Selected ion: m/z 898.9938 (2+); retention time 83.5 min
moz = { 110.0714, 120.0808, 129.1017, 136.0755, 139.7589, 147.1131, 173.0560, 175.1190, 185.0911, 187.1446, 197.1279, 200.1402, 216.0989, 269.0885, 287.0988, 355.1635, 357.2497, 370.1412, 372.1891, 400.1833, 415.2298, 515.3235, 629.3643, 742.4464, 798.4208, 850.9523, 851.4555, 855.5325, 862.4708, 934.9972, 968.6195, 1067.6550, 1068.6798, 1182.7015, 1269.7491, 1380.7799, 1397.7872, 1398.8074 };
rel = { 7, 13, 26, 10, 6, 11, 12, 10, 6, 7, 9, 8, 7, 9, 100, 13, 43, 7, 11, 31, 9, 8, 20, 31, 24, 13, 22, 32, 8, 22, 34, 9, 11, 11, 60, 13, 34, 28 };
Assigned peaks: 147.1131 -> y1, 357.2497 -> y3, 515.3235 -> y5, 629.3643 -> y6, 742.4464 -> y7, 855.5325 -> y8, 968.6195 -> y9, 1182.7015 -> y11, 1269.7491 -> y12, 173.0560 -> b2, 287.0988 -> b3, 400.1833 -> b4, 129.1017 -> y1-H2O, 1380.7799 -> y13-NH3, 269.0885 -> b3-H2O, 372.1891 -> a4, 216.0989 -> int QS
Top hit: DGNIQSDVLLLNGTPLK
How sure: very strong, 99%
Next best: none
Chemical formula: C78H133N21O27
Monoisotopic mass: 1795.9680 Da
Error: +2.8 ppm
Share of listed intensity explained: 63%
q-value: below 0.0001
Protein: Heparanase-like protein 2 (A0A3Q7H8D5)
Position in protein: 456-472
Measured neutral mass: 1795.973 Da
Order not shown by the fragments: D1-G2, D7-V8, G13-T14, P15-L16

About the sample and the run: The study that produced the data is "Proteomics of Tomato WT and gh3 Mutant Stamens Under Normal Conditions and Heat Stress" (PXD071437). Sampled organism(s): Solanum lycopersicum. Proteomes of tomato Micro-Tom wild type and gh3 mutant stamens are compared. Stamens from 10 mm buds were sampled under normal conditions and after 5 days of heat stress. The design tests genotype and heat effects. Experimental condition: strain: Micro-Tom; material: stamens from 10 mm floral buds. Protein cleavage by trypsin. Mass spectrometer: Q Exactive.